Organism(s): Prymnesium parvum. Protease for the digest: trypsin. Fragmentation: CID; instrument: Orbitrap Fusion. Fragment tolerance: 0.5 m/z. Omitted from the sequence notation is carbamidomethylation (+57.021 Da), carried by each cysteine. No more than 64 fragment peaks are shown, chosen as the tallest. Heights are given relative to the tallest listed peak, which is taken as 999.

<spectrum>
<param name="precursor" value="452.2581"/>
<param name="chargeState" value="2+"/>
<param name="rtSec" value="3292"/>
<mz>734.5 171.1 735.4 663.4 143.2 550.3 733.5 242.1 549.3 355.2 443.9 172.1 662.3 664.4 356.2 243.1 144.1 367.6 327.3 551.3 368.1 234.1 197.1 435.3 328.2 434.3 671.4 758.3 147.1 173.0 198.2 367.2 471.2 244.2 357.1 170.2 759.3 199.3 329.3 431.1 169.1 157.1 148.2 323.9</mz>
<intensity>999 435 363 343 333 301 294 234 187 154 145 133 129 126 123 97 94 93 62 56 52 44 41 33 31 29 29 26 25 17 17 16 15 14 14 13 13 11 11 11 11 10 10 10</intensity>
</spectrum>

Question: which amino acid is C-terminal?
Lysine, i.e. K.

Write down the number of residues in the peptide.
Residue count: 9.

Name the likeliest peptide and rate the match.
GLAIDSISK (99%)

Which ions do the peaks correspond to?
147.1 -> y1, 234.1 -> y2, 434.3 -> y4, 549.3 -> y5, 662.3 -> y6, 733.5 -> y7, 367.6 -> y7++, 171.1 -> b2, 242.1 -> b3, 355.2 -> b4, 143.2 -> a2, 327.3 -> a4